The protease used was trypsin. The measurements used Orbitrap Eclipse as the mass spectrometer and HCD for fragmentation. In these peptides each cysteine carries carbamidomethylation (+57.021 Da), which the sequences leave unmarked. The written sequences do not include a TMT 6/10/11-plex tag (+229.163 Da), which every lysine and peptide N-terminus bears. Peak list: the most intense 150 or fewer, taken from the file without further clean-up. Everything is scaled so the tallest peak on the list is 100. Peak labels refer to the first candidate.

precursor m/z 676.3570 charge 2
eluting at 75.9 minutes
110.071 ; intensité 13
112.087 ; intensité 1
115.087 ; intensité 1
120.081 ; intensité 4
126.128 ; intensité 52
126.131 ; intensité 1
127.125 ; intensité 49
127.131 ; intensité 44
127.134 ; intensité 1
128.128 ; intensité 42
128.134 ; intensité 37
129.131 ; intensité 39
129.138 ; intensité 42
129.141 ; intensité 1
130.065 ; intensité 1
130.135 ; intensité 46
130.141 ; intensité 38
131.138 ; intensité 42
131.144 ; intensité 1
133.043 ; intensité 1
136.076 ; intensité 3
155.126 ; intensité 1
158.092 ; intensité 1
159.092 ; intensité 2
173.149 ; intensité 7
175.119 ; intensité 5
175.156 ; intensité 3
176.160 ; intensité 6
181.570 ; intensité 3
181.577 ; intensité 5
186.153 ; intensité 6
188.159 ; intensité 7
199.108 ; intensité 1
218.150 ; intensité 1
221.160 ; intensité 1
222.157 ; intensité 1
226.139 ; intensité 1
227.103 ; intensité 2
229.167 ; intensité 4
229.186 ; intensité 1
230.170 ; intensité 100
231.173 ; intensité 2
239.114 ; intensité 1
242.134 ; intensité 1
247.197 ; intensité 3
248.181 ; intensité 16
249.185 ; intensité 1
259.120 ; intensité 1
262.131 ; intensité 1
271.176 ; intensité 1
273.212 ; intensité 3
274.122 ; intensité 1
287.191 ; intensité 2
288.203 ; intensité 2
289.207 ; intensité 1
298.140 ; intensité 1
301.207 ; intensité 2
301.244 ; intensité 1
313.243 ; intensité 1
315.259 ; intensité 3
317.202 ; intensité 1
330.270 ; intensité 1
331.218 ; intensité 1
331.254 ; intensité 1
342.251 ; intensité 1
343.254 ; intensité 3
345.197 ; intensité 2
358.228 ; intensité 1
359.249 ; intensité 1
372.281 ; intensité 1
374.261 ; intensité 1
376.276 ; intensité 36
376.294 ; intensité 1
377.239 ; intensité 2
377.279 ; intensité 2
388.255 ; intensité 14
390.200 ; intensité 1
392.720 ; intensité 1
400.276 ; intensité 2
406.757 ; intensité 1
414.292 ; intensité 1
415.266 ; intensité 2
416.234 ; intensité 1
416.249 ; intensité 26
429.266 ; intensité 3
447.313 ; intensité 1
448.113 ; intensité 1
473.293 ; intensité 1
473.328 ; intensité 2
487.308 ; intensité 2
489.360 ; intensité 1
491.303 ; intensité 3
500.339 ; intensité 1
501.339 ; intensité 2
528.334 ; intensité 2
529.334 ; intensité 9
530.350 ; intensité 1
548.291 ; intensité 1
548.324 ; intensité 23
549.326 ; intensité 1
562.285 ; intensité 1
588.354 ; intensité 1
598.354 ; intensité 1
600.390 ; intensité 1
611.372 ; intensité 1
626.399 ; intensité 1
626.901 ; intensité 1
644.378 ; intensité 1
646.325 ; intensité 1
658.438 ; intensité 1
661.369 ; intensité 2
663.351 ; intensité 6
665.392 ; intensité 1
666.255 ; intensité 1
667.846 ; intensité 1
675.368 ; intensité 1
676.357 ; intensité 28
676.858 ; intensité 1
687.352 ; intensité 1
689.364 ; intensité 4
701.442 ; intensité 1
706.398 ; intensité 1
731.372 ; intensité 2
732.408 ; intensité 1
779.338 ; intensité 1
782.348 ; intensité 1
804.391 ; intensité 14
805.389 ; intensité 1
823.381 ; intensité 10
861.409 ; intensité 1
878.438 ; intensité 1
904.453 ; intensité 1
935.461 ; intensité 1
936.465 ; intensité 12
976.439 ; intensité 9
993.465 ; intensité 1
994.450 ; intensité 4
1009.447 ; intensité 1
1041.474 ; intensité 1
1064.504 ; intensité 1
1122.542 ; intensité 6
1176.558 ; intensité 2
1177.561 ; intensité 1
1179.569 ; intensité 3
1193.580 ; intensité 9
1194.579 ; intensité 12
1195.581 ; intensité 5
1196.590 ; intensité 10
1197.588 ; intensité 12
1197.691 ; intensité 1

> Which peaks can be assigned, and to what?
376.28 y1+, 491.30 y2+, 548.32 y3+, 663.35 y4+, 823.38 y5+, 936.47 y6+, 416.25 b1+, 529.33 b2+, 689.36 b3+, 804.39 b4+, 861.41 b5+, 976.44 b6+, 359.25 y1-NH3+, 473.29 y2-H2O+, 646.33 y4-NH3+, 388.26 a1+, 501.34 a2+, 661.37 a3+, 667.85 parent-NH3++, 676.36 parent++, 448.11 int(CDGD), 133.04 Imm-C(cam), 159.09 Imm-W, 230.17 intact tag, 126.13 tag reporter, 126.13 tag reporter, 127.13 tag reporter, 127.13 tag reporter, 127.13 tag reporter, 128.13 tag reporter, 128.13 tag reporter, 129.13 tag reporter, 129.14 tag reporter, 129.14 tag reporter, 130.14 tag reporter, 130.14 tag reporter, 131.14 tag reporter, 131.14 tag reporter, 231.17 intact tag isotope, 377.28 y1+ isotope, 549.33 y3+ isotope, 676.86 parent++ isotope, 805.39 b4+ isotope

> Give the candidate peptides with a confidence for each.
WLCDGDK (very high, 99%)

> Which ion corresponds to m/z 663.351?
The signal at m/z 663.351 is annotated y4+: the last 4 residues (DGDK), charge 1+.

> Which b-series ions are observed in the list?
b1, b2, b3, b4, b5 and b6.

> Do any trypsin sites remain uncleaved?
It has none.